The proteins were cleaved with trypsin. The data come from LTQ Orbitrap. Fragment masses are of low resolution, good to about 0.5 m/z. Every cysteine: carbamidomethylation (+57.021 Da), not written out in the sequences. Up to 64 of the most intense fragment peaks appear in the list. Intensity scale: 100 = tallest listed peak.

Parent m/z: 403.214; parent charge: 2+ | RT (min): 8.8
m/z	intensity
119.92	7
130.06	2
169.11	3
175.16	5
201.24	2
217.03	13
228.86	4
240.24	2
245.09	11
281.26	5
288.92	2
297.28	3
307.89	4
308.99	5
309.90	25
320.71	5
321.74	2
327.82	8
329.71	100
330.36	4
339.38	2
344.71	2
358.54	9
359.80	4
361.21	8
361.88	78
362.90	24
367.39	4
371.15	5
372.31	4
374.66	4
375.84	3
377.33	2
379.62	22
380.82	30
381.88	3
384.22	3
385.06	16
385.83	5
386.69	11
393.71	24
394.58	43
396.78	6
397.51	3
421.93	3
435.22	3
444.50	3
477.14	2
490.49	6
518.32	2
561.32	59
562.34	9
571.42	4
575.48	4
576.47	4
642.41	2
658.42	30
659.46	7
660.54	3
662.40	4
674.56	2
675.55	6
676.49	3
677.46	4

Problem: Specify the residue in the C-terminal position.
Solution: Lysine, i.e. K.

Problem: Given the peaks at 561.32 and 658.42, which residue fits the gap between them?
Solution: Gap of 97.10 observed, consistent with residue mass 97.05 for proline (P).

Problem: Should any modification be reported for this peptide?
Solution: Modifications to report: none.

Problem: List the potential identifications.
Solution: FPAQSQK, 95%

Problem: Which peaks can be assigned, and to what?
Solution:
y(1)-NH3	130.06
a(2)	217.03
b(2)	245.09
y(6)^2	329.71
prec-H2O^2	394.58
y(5)	561.32
y(5) iso1	562.34
b(6)-NH3	642.41
y(6)	658.42

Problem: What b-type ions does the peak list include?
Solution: b2.